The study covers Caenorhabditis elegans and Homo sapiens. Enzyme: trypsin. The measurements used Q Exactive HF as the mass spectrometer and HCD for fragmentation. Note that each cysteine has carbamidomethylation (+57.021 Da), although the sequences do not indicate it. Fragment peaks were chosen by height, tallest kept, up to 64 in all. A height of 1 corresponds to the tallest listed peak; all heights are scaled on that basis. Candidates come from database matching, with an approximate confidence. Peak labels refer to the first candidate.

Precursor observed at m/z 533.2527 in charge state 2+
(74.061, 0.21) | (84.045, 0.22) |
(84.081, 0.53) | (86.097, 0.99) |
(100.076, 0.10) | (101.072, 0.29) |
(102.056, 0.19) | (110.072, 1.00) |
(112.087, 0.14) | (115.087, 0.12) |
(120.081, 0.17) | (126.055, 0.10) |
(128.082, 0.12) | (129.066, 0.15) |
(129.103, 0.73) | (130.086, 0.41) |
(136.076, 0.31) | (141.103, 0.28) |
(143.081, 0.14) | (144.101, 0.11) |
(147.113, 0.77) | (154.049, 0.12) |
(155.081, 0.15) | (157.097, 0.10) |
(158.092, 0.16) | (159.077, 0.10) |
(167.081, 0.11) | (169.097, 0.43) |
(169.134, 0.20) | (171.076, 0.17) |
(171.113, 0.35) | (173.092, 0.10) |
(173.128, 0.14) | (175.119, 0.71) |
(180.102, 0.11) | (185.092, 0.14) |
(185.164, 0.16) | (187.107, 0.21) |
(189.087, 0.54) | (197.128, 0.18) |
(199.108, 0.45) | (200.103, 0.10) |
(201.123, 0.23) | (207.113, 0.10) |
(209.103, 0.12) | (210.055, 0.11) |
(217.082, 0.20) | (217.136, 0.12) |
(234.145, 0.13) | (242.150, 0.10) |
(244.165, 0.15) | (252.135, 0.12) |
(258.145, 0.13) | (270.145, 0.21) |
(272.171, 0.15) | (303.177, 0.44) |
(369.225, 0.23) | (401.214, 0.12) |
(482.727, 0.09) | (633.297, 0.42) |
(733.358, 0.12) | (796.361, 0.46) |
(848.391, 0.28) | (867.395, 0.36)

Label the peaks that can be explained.
175.119 (y1) | 303.177 (y3) | 633.297 (y7) | 796.361 (y8) | 867.395 (y9) | 482.727 (y10^2+) | 199.108 (b2) | 270.145 (b3) | 158.092 (y1-NH3) | 252.135 (b3-H2O) | 74.061 (a1) | 171.113 (a2) | 242.150 (a3) | 112.087 (imm(R-NH3)) | 136.076 (imm(Y))

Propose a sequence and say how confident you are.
{"TPAYGSADGAR": "secure, 99%"}

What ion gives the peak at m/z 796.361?
Ion: y8. m/z: 796.361. Corresponds to the last 8 residues (YGSADGAR), charge 1+.